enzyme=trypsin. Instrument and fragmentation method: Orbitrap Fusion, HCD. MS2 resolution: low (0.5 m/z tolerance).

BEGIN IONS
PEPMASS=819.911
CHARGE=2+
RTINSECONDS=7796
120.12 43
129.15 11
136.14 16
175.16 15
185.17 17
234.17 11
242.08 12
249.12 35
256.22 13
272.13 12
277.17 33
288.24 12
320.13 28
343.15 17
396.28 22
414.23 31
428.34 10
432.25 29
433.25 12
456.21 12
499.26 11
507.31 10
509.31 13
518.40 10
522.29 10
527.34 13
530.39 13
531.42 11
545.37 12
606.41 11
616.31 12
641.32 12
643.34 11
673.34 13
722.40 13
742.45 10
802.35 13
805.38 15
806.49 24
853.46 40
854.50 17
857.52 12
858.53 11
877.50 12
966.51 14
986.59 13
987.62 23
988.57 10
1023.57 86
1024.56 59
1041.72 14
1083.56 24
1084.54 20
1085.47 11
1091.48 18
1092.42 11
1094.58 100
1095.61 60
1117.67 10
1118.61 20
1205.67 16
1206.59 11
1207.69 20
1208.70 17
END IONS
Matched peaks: 175.16 y(1); 288.24 y(2); 522.29 y(4); 722.40 y(6); 853.46 y(7); 966.51 y(8); 1023.57 y(9); 1094.58 y(10); 1207.69 y(11); 432.25 b(5); 545.37 b(6); 616.31 b(7); 673.34 b(8); 1117.67 b(12); 242.08 b(3)-H2O; 343.15 b(4)-H2O; 414.23 b(5)-H2O; 527.34 b(6)-H2O; 120.12 immonium F; 433.25 b(5) isotope; 854.50 y(7) isotope; 1024.56 y(9) isotope; 1095.61 y(10) isotope; 1208.70 y(11) isotope
Top candidate: N[+0.9840]GSTAIAGIMAESFLR 99%
Matched intensity: 52% | Bonds covered: 9 of 15 | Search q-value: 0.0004 | Residues the ladder does not order: N1-A5, A11-E12, S13-F14